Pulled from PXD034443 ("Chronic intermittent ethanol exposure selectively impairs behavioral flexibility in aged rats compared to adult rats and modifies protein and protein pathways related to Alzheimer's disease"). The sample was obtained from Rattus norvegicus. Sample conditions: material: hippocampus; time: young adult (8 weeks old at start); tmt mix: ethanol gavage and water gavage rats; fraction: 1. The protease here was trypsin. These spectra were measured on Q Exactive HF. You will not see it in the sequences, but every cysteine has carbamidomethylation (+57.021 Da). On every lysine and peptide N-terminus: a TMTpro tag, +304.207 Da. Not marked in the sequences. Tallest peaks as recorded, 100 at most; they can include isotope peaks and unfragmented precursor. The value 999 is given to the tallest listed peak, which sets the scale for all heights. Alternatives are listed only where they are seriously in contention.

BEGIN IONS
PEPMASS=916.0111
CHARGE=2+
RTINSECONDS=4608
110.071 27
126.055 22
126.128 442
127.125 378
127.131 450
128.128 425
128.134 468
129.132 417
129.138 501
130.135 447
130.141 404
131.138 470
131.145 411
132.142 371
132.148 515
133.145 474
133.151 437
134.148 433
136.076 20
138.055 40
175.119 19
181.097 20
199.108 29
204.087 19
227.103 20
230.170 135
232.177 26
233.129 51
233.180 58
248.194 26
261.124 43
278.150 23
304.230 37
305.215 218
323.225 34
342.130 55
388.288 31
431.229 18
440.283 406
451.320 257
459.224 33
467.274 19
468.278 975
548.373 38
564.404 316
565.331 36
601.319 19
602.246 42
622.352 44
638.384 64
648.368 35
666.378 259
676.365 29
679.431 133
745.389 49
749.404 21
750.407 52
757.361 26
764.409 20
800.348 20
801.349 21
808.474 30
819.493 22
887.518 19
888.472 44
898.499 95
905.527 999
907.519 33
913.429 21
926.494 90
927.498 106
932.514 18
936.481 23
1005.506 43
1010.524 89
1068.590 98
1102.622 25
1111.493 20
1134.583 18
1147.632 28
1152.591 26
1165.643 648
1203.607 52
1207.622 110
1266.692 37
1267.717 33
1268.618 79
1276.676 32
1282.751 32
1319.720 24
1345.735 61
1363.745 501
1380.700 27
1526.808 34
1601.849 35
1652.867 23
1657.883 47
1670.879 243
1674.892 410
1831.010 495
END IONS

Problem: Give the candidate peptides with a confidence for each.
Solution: YPTPYPEDLK
Match confidence: 0.99

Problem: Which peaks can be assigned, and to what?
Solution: 451.320 y1 +K, 564.404 y2 +L, 679.431 y3 +D, 808.474 y4 +E, 905.527 y5 +P, 1068.590 y6 +Y, 1165.643 y7 +P, 1266.692 y8 +T, 1363.745 y9 +P, 468.278 b1 +Y, 565.331 b2 +P, 666.378 b3 +T, 926.494 b5 +PY, 1152.591 b7 +PE, 1380.700 b9 +DL, 887.518 y5-H2O, 1147.632 y7-H2O, 1345.735 y9-H2O, 648.368 b3-H2O, 1134.583 b7-H2O, 440.283 a1, 638.384 a3, 898.499 a5, 1831.010 parent, 181.097 int(PT-H2O), 199.108 int(PT), 227.103 int(PE), 233.129 int(PY-CO), 261.124 int(PY), 342.130 int(PED), 459.224 int(PTPY), 602.246 int(PYPED), 136.076 Y immonium, 305.215 intact tag, 126.128 reporter ion, 127.125 reporter ion, 127.131 reporter ion, 128.128 reporter ion, 128.134 reporter ion, 129.132 reporter ion, 129.138 reporter ion, 130.135 reporter ion, 130.141 reporter ion, 131.138 reporter ion, 131.145 reporter ion, 132.142 reporter ion, 132.148 reporter ion, 133.145 reporter ion, 133.151 reporter ion, 134.148 reporter ion, 927.498 b5 isotope

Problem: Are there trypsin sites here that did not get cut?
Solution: No, none.

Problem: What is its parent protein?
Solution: Leucine-rich repeat-containing protein 7 (Lrrc7, P70587), residues 568 to 577; it is shared, with other genes numbering 3.